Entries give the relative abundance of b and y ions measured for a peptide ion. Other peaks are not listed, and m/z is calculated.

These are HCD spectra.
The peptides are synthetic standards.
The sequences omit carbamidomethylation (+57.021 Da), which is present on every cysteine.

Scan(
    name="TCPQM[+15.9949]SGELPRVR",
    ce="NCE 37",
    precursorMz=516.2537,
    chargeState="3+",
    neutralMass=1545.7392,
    Mz=[175.119, 262.086, 264.174, 274.187, 320.716, 413.748, 457.264, 527.341, 530.782, 594.811, 640.425, 643.338, 826.489, 913.521, 1060.557],
    intensity=[407, 444, 37, 74, 185, 148, 370, 148, 296, 296, 148, 1000, 74, 148, 37],
    ion=["y1", "b2", "y4(2+)", "y2", "y5(2+)", "y7(2+)", "y8(2+)", "y4", "y9(2+)", "y10(2+)", "y5", "y11(2+)", "y7", "y8", "y9"]
)

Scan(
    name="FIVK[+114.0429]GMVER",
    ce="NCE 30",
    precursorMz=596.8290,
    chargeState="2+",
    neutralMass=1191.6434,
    Mz=[175.119, 261.160, 304.162, 360.228, 403.230, 417.219, 466.753, 523.295, 534.270, 591.292, 602.366, 833.430, 889.496, 932.498, 1045.582],
    intensity=[100, 490, 50, 50, 70, 140, 620, 80, 70, 880, 60, 650, 20, 1000, 40],
    ion=["y1", "b2", "y2", "b3", "y3", "y6(2+)", "y7(2+)", "y8(2+)", "y4", "y5", "b4", "y6", "b7", "y7", "y8"]
)

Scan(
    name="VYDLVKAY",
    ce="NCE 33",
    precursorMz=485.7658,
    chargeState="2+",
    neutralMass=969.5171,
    Mz=[182.081, 253.118, 263.139, 378.166, 381.213, 436.232, 480.282, 491.250, 590.318, 593.366, 708.393, 789.451, 871.456],
    intensity=[220, 80, 240, 310, 1000, 20, 290, 160, 20, 160, 550, 30, 210],
    ion=["y1", "y2", "b2", "b3", "y3", "y7(2+)", "y4", "b4", "b5", "y5", "y6", "b7", "y7"]
)

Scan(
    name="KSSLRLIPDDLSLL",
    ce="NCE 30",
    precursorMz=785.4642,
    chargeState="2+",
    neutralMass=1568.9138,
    Mz=[132.102, 216.134, 245.186, 332.218, 445.302, 505.803, 563.317, 572.352, 619.859, 663.375, 685.436, 719.917, 772.409, 798.520, 895.572, 1010.599, 1125.626, 1154.678, 1238.710, 1325.742, 1441.826],
    intensity=[50, 20, 260, 50, 30, 30, 430, 30, 400, 1000, 70, 600, 320, 790, 20, 80, 190, 20, 120, 120, 30],
    ion=["y1", "b2", "y2", "y3", "y4", "b9(2+)", "b10(2+)", "b5", "b11(2+)", "b12(2+)", "b6", "b13(2+)", "y7", "b7", "b8", "b9", "b10", "y10", "b11", "b12", "y13"]
)

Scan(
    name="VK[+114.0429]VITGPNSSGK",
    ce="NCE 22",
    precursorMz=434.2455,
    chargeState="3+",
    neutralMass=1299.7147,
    Mz=[147.113, 204.134, 221.145, 277.687, 291.166, 295.151, 323.661, 328.211, 342.214, 356.721, 374.185, 378.198, 430.727, 441.282, 462.269, 480.261, 492.241, 554.366, 589.294, 601.330, 646.315, 655.414, 712.435, 747.363, 860.447],
    intensity=[20, 30, 10, 20, 60, 1000, 560, 150, 130, 40, 230, 220, 20, 280, 20, 20, 350, 450, 740, 70, 770, 200, 370, 500, 30],
    ion=["y1", "y2", "b3(2+)", "b4(2+)", "y3", "y6(2+)", "y7(2+)", "b5(2+)", "b2", "b6(2+)", "y8(2+)", "y4", "y9(2+)", "b3", "b8(2+)", "y10(2+)", "y5", "b4", "y6", "y11(2+)", "y7", "b5", "b6", "y8", "y9"]
)

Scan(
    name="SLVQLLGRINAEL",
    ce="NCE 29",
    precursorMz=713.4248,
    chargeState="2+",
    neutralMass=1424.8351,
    Mz=[132.102, 201.123, 261.145, 300.192, 332.182, 428.250, 434.274, 446.225, 490.816, 541.334, 547.838, 559.309, 563.833, 583.356, 647.878, 654.419, 711.440, 715.410, 772.431, 867.541, 885.515, 980.625, 998.599, 1094.668, 1126.658, 1165.705, 1225.726, 1294.748],
    intensity=[80, 820, 120, 350, 60, 270, 110, 40, 20, 320, 140, 20, 50, 190, 30, 110, 10, 100, 1000, 350, 890, 280, 690, 270, 560, 290, 130, 80],
    ion=["y1", "b2", "y2", "b3", "y3", "b4", "b8(2+)", "y4", "b9(2+)", "b5", "b10(2+)", "y5", "y10(2+)", "b11(2+)", "b12(2+)", "b6", "b7", "y6", "y7", "b8", "y8", "b9", "y9", "b10", "y10", "b11", "y11", "b12"]
)

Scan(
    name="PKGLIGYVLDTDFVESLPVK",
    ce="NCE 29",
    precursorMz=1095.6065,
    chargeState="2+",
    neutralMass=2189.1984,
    Mz=[147.113, 226.155, 246.181, 283.176, 343.234, 396.261, 456.318, 509.345, 543.350, 566.366, 672.393, 710.380, 729.429, 759.914, 771.461, 824.435, 828.498, 867.951, 918.529, 924.493, 941.582, 1033.556, 1047.080, 1056.609, 1134.604, 1157.656, 1249.631, 1272.683, 1362.715, 1419.752, 1461.784, 1518.820, 1624.847, 1647.863, 1681.868, 1734.895, 1794.952, 1847.979, 1908.036, 1965.058],
    intensity=[122, 311, 27, 122, 1000, 338, 122, 622, 203, 176, 135, 41, 406, 27, 54, 54, 459, 68, 176, 14, 243, 81, 149, 176, 243, 68, 284, 122, 500, 41, 338, 81, 176, 68, 662, 41, 243, 203, 14, 135],
    ion=["y1", "b2", "y2", "b3", "y3", "b4", "y4", "b5", "y5", "b6", "y6", "b13(2+)", "b7", "b14(2+)", "y7", "b15(2+)", "b8", "b16(2+)", "y8", "b17(2+)", "b9", "y9", "y19(2+)", "b10", "y10", "b11", "y11", "b12", "y12", "b13", "y13", "b14", "y14", "b15", "y15", "b16", "y16", "b17", "y17", "y18"]
)

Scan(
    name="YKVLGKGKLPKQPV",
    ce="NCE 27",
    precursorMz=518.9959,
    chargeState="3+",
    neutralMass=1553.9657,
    Mz=[118.086, 215.139, 284.676, 292.166, 343.198, 391.234, 437.779, 494.321, 504.318, 526.335, 568.345, 582.877, 606.895, 632.411, 670.924, 681.429, 696.458],
    intensity=[31, 719, 62, 281, 31, 125, 94, 219, 62, 125, 250, 250, 94, 1000, 531, 62, 188],
    ion=["y1", "y2", "y5(2+)", "b2", "y3", "b3", "b8(2+)", "b9(2+)", "b4", "y10(2+)", "y5", "y11(2+)", "b11(2+)", "y12(2+)", "b12(2+)", "y6", "y13(2+)"]
)

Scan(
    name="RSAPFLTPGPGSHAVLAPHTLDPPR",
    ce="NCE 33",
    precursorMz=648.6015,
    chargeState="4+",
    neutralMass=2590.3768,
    Mz=[175.119, 272.172, 315.178, 336.695, 369.224, 387.219, 418.225, 466.751, 484.251, 502.270, 555.634, 559.299, 574.641, 597.336, 606.992, 653.339, 665.690, 672.383, 688.857, 698.383, 712.394, 727.392, 738.391, 741.727, 773.430, 794.933, 830.452, 832.947, 835.442, 861.458, 909.984, 927.505, 932.495, 1003.532, 1116.616, 1168.611, 1215.684, 1286.722],
    intensity=[110, 10, 50, 20, 1000, 50, 10, 30, 30, 10, 40, 280, 20, 30, 70, 40, 10, 250, 70, 80, 20, 20, 70, 40, 240, 40, 60, 20, 20, 30, 70, 40, 80, 30, 30, 10, 20, 10],
    ion=["y1", "y2", "b3", "b6(2+)", "y3", "b7(2+)", "y7(2+)", "y8(2+)", "y4", "y9(2+)", "y16(3+)", "b5", "y17(3+)", "y5", "y18(3+)", "b13(2+)", "b20(3+)", "b6", "b14(2+)", "y6", "y13(2+)", "y21(3+)", "b15(2+)", "b22(3+)", "b7", "b16(2+)", "b17(2+)", "y16(2+)", "y7", "y17(2+)", "y18(2+)", "b9", "y8", "y9", "y10", "b12", "y11", "y12"]
)

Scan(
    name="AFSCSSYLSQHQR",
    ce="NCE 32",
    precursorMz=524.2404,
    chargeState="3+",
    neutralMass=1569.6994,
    Mz=[175.119, 219.113, 220.622, 303.178, 306.145, 328.167, 384.709, 440.236, 466.241, 509.757, 553.273, 568.295, 633.288, 655.327, 676.804, 768.411, 931.474, 1018.506, 1105.538],
    intensity=[200, 480, 20, 280, 50, 40, 100, 400, 130, 150, 430, 210, 420, 1000, 800, 620, 320, 290, 500],
    ion=["y1", "b2", "y3(2+)", "y2", "b3", "y5(2+)", "y6(2+)", "y3", "y7(2+)", "y8(2+)", "y9(2+)", "y4", "y10(2+)", "y5", "y11(2+)", "y6", "y7", "y8", "y9"]
)

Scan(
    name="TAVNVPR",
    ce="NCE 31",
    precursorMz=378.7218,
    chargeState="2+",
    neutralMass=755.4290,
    Mz=[173.092, 175.119, 272.172, 371.240, 485.283, 584.352, 655.389],
    intensity=[540, 100, 280, 160, 900, 1000, 180],
    ion=["b2", "y1", "y2", "y3", "y4", "y5", "y6"]
)

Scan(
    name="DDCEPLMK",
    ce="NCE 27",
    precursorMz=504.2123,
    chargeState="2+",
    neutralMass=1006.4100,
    Mz=[147.113, 231.061, 244.649, 278.153, 389.185, 391.092, 391.237, 446.699, 488.290, 520.134, 617.333, 730.271, 777.363, 861.312, 892.390],
    intensity=[380, 380, 20, 290, 510, 150, 60, 130, 1000, 70, 420, 40, 930, 40, 30],
    ion=["y1", "b2", "y4(2+)", "y2", "y6(2+)", "b3", "y3", "y7(2+)", "y4", "b4", "y5", "b6", "y6", "b7", "y7"]
)

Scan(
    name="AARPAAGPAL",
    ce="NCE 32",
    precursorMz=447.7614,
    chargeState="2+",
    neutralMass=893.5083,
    Mz=[132.102, 203.139, 298.169, 299.183, 300.192, 346.696, 357.213, 382.214, 467.272, 538.310, 595.331, 596.340, 692.384, 752.441, 763.421],
    intensity=[100, 20, 60, 50, 60, 80, 10, 10, 30, 70, 1000, 250, 10, 10, 210],
    ion=["y1", "y2", "b7(2+)", "b3", "y3", "b8(2+)", "y4", "b9(2+)", "b5", "b6", "b7", "y7", "b8", "y8", "b9"]
)